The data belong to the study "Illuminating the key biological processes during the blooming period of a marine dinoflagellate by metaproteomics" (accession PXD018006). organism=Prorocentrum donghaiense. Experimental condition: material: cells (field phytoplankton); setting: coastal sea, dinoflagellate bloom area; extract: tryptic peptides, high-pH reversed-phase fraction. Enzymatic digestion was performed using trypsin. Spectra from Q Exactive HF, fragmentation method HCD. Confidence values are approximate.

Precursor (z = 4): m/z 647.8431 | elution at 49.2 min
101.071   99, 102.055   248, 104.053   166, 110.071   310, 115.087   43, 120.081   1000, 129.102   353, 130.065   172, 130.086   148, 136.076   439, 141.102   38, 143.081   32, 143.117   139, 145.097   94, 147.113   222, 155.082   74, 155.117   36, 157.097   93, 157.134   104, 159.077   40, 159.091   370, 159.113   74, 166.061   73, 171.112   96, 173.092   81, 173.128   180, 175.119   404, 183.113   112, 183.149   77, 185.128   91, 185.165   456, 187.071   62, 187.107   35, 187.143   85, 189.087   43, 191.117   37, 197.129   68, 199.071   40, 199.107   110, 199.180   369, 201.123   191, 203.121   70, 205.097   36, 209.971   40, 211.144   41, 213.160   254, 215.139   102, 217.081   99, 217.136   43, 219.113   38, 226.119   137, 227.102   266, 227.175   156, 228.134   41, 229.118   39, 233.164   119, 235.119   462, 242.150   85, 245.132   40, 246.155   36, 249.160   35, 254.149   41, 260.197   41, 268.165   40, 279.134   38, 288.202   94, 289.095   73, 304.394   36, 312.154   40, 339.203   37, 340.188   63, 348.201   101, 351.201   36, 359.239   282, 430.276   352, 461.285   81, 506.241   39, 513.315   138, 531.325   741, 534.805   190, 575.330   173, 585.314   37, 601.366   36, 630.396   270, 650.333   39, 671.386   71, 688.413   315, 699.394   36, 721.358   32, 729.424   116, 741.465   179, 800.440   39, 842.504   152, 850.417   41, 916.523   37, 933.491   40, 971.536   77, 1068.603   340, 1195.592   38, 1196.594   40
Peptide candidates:
1. PHLINLIDSPGHVDFSSEVTAALR [high]
Mods: none; Error: +1.5 ppm; Share of listed intensity explained: 38%; Cleavages seen: 14 of 23; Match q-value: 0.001; Measured neutral mass: 2587.343 Da; Stretches of unproven order: P1-H2, I7-D8, S9-V13, D14-F15, S16-E18
Fragment ions: Imm-E = 102.06; Imm-H = 110.07; Imm-F = 120.08; y1 = 175.12; b2 = 235.12; y2 = 288.20; b3 = 348.20; y3 = 359.24; y4 = 430.28; b4 = 461.29; y5-H2O = 513.32; y5 = 531.33; b5 = 575.33; y6 = 630.40; b6-NH3 = 671.39; b6 = 688.41; b8 = 916.52; y9 = 933.49; y11 = 1195.59; y11 13C = 1196.59